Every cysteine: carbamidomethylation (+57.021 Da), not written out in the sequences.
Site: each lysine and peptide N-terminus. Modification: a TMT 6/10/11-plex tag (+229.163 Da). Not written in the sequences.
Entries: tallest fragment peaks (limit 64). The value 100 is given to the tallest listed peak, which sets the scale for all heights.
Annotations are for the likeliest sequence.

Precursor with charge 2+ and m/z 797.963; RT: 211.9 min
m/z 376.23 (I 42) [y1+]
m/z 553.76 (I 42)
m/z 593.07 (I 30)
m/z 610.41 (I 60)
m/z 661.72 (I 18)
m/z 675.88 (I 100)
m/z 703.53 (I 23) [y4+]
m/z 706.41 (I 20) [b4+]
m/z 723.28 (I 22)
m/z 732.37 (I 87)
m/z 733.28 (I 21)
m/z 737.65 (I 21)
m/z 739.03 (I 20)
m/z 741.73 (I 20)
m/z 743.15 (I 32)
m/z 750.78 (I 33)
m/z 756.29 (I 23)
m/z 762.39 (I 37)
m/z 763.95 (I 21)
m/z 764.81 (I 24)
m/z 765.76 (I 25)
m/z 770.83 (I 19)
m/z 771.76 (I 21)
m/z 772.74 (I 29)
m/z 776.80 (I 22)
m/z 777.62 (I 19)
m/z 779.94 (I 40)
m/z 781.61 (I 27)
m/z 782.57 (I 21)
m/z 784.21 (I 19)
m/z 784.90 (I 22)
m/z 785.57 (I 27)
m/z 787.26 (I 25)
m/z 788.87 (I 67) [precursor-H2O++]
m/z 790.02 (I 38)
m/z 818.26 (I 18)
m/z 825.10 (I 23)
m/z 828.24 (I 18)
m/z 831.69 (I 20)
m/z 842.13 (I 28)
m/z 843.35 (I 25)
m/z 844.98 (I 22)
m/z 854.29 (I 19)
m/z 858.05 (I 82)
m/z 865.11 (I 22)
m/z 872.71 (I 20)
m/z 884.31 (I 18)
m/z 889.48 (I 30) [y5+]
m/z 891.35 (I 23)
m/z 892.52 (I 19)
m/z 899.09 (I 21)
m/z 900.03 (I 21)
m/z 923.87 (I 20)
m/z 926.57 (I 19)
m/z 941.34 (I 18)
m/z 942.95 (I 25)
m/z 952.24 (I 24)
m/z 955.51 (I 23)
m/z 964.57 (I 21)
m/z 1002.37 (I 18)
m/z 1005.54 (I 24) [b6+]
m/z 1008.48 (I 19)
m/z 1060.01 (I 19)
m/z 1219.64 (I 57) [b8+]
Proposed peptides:
1. FSELWLVDK (90%)
Modified residues: only the fixed ones
Elemental formula: C71[13C]8H121N13[15N]2O19
Calculated monoisotopic mass: 1593.9172 Da
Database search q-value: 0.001
Measured neutral mass: 1593.911 Da
Order taken from the database: F1-L4, V7-D8

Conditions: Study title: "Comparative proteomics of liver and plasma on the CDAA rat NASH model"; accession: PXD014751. The material is from Rattus norvegicus. Sample details: strain: Han Wistar (RjHan:WI); time: 12 weeks on diet; diet: CDAA and CSAA animals mixed in one TMT plex. Protein cleavage by trypsin. Which instrument and fragmentation? Orbitrap Fusion Lumos and CID. Low-resolution MS/MS; allow 0.5 m/z on fragment masses.